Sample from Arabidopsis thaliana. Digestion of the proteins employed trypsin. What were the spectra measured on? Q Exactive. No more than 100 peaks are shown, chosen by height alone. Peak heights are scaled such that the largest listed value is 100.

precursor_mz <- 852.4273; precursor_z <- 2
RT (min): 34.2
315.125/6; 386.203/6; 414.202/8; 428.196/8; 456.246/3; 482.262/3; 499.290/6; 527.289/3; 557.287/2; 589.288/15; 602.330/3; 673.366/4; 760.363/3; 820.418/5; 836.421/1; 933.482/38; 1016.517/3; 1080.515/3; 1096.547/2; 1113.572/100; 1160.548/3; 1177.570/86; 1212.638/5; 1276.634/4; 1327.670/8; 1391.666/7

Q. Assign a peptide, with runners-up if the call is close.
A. IAGADVPM[Oxidation]PYAANLER
Conf.: very high, 99%

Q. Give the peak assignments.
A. [(499.290, "a(6)"), (527.289, "b(6)"), (557.287, "y(10)-CH4SO²⁺"), (589.288, "y(10)²⁺"), (602.330, "y(5)"), (673.366, "y(6)"), (760.363, "y(14)²⁺"), (836.421, "y(7)"), (933.482, "y(8)"), (1016.517, "y(9)-CH4SO"), (1080.515, "y(9)"), (1113.572, "y(10)-CH4SO"), (1160.548, "y(10)-NH3"), (1177.570, "y(10)"), (1212.638, "y(11)-CH4SO"), (1276.634, "y(11)"), (1327.670, "y(12)-CH4SO"), (1391.666, "y(12)")]

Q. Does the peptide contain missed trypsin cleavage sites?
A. Missed sites: 0.

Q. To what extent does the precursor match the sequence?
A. The m/z should be 852.4247 in theory, so the error is +3.0 ppm.

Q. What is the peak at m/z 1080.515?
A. Identity of m/z 1080.515: y(9) - the last 9 residues (MPYAANLER), charge 1+.

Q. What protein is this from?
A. Pyruvate dehydrogenase E1 component subunit beta-1, mitochondrial (PDH2, Q38799), residues 327 to 342 (other genes whose proteins hold it: 1).